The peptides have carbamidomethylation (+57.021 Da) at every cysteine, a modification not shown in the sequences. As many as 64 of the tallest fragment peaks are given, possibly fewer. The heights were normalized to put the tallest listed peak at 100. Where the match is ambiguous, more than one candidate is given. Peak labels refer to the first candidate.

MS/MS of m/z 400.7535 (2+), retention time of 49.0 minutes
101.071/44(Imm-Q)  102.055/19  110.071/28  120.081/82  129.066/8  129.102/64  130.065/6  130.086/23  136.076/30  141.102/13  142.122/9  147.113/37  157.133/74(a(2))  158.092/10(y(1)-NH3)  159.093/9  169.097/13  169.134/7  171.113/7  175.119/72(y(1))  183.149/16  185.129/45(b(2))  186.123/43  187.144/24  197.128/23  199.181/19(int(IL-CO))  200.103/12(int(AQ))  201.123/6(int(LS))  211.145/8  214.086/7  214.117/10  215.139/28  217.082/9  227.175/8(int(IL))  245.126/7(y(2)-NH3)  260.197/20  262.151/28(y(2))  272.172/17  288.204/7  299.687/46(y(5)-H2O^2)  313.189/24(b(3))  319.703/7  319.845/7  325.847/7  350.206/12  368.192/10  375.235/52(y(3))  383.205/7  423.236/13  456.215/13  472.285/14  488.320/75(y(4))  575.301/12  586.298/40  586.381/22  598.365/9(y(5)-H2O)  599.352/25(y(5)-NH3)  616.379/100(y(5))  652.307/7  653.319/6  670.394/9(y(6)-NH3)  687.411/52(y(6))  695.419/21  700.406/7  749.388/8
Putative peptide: LAQILSR - very strong, 99%
PTMs: none
Molecular formula: C35H65N11O10
Theoretical neutral mass: 799.4916 Da
Share of listed intensity explained: 48%
Precursor neutral mass: 799.492 Da

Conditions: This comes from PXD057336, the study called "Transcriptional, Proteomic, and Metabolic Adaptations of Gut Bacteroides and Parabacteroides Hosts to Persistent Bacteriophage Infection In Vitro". The sample was digested using trypsin. How were the spectra acquired? On Orbitrap Exploris 480, using HCD.